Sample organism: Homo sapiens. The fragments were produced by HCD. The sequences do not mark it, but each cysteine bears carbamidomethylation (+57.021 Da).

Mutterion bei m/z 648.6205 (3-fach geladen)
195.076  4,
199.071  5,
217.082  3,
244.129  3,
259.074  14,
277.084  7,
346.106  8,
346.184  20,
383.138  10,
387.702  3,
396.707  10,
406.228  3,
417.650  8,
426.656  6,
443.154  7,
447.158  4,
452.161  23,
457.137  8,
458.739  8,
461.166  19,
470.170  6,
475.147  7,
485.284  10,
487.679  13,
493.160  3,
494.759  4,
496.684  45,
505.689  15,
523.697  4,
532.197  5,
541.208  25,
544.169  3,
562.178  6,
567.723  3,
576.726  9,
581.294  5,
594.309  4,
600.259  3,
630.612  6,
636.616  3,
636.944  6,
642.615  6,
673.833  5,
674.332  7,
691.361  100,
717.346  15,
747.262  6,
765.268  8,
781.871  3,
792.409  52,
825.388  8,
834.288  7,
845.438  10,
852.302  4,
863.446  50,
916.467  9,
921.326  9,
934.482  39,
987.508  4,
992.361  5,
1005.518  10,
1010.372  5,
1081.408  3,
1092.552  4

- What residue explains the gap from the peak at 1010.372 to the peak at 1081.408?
  Peak-to-peak difference 71.036; matches alanine (A), residue mass 71.037.

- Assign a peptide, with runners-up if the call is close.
  EM(ox)SESGQSSAAATPSTTGTK
Probability: 99%

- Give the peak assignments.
  internal SE-H2O 199.071 | internal SE 217.082 | internal AAT 244.129 | b_2-H2O 259.074 | b_2 277.084 | b_3-H2O 346.106 | y_7^2 346.184 | y_8-H2O^2 387.702 | y_8^2 396.707 | y_4 406.228 | y_10-H2O^2 458.739 | b_4-H2O 475.147 | b_4 493.160 | b_5-H2O 562.178 | y_13-H2O^2 581.294 | y_6 594.309 | prec-H2O^3 642.615 | y_15-H2O^2 673.833 | y_7-NH3 674.332 | y_7 691.361 | y_16-H2O^2 717.346 | b_7-H2O 747.262 | b_7 765.268 | y_17-H2O^2 781.871 | y_8 792.409 | y_18-H2O^2 825.388 | b_8-H2O 834.288 | y_9-H2O 845.438 | b_8 852.302 | y_9 863.446 | y_10-H2O 916.467 | b_9-H2O 921.326 | y_10 934.482 | y_11-H2O 987.508 | b_10-H2O 992.361 | y_11 1005.518 | b_10 1010.372 | b_11 1081.408 | y_12 1092.552

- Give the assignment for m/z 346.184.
  For m/z 346.184, the assignment is y_7^2: the last 7 residues (PSTTGTK), charge 2+.

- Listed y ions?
  y4, y6, y7, y8, y9, y10, y11 and y12.

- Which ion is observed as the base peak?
  At m/z 691.361 the ion is y_7, which denotes the last 7 residues (PSTTGTK), charge 1+.